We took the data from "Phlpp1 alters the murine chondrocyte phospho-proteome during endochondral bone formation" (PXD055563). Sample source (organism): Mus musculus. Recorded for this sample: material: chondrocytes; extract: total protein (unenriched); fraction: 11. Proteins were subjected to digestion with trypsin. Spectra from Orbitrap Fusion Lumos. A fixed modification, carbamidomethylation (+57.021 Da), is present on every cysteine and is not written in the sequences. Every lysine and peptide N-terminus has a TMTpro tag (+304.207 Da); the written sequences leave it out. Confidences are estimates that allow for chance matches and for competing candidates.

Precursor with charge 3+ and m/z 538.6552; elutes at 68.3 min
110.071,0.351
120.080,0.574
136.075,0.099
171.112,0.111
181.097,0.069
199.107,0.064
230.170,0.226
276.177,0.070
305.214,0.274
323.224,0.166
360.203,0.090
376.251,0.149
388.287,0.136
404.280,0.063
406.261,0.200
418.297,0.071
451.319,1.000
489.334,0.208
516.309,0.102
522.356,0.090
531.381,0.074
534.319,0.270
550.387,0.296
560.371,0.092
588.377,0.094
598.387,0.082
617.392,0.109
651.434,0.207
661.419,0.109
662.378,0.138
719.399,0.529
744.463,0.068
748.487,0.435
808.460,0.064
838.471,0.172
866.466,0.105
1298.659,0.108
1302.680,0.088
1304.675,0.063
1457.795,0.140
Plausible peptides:
- TQQGFPTVK, probability 99%
Elemental formula: C61[13C]14H122N14[15N]4O20; Monoisotopic mass: 1612.9434 Da; Error: +0.2 ppm; Matched intensity: 62%; Cleavages seen: 8 of 8; From protein: Nuclear factor of activated T-cells 5 (Nfat5, Q9WV30); Protein positions: 309-317; Species: Mus musculus; Measured neutral mass: 1612.944 Da
Assigned peaks:
110.071,0.351 [?]
120.080,0.574 [imm F]
136.075,0.099 [?]
171.112,0.111 [internal PT-CO]
181.097,0.069 [internal PT-H2O]
199.107,0.064 [internal PT]
230.170,0.226 [?]
276.177,0.070 [?]
305.214,0.274 [tag ion]
323.224,0.166 [?]
360.203,0.090 [?]
376.251,0.149 [?]
388.287,0.136 [?]
404.280,0.063 [?]
406.261,0.200 [b1]
418.297,0.071 [?]
451.319,1.000 [y1]
489.334,0.208 [?]
516.309,0.102 [b2-H2O]
522.356,0.090 [?]
531.381,0.074 [?]
534.319,0.270 [b2]
550.387,0.296 [y2]
560.371,0.092 [?]
588.377,0.094 [?]
598.387,0.082 [?]
617.392,0.109 [?]
651.434,0.207 [y3]
661.419,0.109 [?]
662.378,0.138 [b3]
719.399,0.529 [b4]
744.463,0.068 [?]
748.487,0.435 [y4]
808.460,0.064 [?]
838.471,0.172 [a5]
866.466,0.105 [b5]
1298.659,0.108 [?]
1302.680,0.088 [?]
1304.675,0.063 [?]
1457.795,0.140 [?]